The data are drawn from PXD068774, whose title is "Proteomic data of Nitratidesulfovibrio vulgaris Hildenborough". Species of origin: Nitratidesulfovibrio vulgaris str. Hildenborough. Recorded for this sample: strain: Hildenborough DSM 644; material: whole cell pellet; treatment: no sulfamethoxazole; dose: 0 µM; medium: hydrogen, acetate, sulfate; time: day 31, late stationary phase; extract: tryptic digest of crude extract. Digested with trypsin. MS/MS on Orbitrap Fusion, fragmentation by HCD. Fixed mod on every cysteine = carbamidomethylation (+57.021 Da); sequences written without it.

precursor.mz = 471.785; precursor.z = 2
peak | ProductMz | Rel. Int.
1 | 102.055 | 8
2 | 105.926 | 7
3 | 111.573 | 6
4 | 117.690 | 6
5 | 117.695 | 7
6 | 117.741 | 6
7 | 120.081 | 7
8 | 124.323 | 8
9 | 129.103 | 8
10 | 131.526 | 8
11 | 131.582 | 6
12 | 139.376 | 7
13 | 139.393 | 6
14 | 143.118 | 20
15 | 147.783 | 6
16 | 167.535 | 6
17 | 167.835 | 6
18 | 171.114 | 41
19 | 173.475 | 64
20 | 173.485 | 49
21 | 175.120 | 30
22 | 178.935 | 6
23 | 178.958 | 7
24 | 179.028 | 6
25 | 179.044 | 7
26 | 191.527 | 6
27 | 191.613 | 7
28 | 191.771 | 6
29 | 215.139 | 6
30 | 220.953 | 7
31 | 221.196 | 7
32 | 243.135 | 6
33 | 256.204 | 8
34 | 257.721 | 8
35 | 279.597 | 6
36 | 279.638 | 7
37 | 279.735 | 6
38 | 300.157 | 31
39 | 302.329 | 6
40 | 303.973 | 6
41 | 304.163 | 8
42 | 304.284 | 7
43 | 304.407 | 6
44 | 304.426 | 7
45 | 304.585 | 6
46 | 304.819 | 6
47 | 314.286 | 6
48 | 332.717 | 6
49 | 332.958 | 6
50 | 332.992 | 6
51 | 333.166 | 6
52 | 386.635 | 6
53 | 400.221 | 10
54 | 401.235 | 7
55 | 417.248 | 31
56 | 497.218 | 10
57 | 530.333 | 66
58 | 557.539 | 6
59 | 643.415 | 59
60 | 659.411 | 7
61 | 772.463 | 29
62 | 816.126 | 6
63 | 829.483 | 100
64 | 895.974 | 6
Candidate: LGEILLER [0.99]
Modified residues: none | Chemical formula: C42H75N11O13 | Calculated monoisotopic mass: 941.5546 Da | Share of listed intensity explained: 51% | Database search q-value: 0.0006 | Protein match: Chemotaxis protein CheA (cheA-1, Q72BP0) | Neutral mass: 941.555 Da | Order not shown by the fragments: none
Peaks accounted for: 175.120 y1, 304.163 y2, 417.248 y3, 530.333 y4, 643.415 y5, 772.463 y6, 829.483 y7, 171.114 b2, 300.157 b3, 400.221 y3-NH3, 143.118 a2, 215.139 int EI-CO, 243.135 int EI, 102.055 imm E